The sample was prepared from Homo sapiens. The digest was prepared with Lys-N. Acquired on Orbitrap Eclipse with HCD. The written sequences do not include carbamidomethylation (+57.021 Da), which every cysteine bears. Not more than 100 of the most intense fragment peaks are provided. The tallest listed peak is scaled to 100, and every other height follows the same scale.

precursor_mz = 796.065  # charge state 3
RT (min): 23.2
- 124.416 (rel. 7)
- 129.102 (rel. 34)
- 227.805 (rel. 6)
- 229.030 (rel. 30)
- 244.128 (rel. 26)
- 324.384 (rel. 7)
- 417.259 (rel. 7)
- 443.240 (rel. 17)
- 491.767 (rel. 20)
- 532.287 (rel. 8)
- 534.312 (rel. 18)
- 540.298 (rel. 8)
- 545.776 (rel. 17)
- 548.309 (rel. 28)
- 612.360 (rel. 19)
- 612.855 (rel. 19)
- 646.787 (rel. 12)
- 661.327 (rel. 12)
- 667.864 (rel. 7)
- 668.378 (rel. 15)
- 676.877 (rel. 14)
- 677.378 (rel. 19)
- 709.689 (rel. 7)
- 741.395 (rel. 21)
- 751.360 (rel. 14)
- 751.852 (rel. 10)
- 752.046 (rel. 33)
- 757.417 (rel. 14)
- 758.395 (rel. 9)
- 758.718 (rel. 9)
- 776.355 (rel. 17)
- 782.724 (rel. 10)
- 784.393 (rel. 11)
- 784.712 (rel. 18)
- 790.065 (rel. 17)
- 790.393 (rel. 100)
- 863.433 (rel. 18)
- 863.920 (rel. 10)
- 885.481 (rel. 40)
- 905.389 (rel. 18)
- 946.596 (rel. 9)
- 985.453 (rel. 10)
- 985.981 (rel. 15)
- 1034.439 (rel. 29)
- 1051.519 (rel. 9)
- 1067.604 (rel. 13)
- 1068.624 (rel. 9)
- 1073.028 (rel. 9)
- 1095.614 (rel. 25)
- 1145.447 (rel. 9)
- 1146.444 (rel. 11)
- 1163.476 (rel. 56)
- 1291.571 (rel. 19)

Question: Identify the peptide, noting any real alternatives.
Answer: KERITEQPLKEEEDEDRKN [very high]

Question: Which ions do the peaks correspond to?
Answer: 244.128 = y2-NH3 | 417.259 = y3 | 443.240 = b7++ | 491.767 = b8++ | 532.287 = y4 | 548.309 = b9++ | 612.360 = b10++ | 661.327 = y5 | 667.864 = b11-H2O++ | 668.378 = b11-NH3++ | 676.877 = b11++ | 677.378 = b11++ 13C | 741.395 = b12++ | 751.360 = y12++ | 757.417 = b6 | 776.355 = y6 | 790.065 = precursor-H2O+++ | 790.393 = precursor-NH3+++ | 863.433 = b14++ | 885.481 = b7 | 905.389 = y7 | 985.453 = b16++ | 1034.439 = y8 | 1095.614 = b9 | 1146.444 = y9-NH3 | 1163.476 = y9 | 1291.571 = y10

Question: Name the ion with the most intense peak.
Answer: m/z 790.393 is identified as precursor-NH3+++, representing the whole peptide after loss of ammonia.

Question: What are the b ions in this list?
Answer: b6, b7, b8, b9, b10, b11, b12, b14 and b16.

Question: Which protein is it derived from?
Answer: Ermin (ERMN, Q8TAM6), residues 131 to 149.

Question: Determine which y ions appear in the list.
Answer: y3, y4, y5, y6, y7, y8, y9, y10 and y12.